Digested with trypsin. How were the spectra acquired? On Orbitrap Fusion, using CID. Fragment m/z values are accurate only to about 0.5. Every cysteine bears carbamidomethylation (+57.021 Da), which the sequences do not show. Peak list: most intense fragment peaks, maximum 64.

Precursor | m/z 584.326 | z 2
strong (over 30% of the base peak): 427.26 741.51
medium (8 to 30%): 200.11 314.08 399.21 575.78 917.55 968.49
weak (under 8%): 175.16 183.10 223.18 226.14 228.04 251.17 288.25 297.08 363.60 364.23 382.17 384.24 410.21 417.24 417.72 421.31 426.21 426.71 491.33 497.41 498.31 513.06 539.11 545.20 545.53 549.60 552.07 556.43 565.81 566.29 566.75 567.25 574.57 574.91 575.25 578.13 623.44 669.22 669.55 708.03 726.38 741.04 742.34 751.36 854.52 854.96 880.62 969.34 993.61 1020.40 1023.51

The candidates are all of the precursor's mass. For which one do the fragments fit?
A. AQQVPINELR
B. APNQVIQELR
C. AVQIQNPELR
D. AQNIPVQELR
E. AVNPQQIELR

Result: D, AQNIPVQELR.

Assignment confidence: 99%
Interpreted peaks:
- 288.25: y2
- 417.24: y3
- 741.51: y6
- 854.52: y7
- 968.49: y8
- 200.11: b2
- 314.08: b3
- 427.26: b4
- 993.61: b9
- 183.10: b2-NH3
- 410.21: b4-NH3
- 399.21: a4 or y3-H2O
- 575.25: parent-H2O(2+)
- 742.34: y6+i
- 969.34: y8+i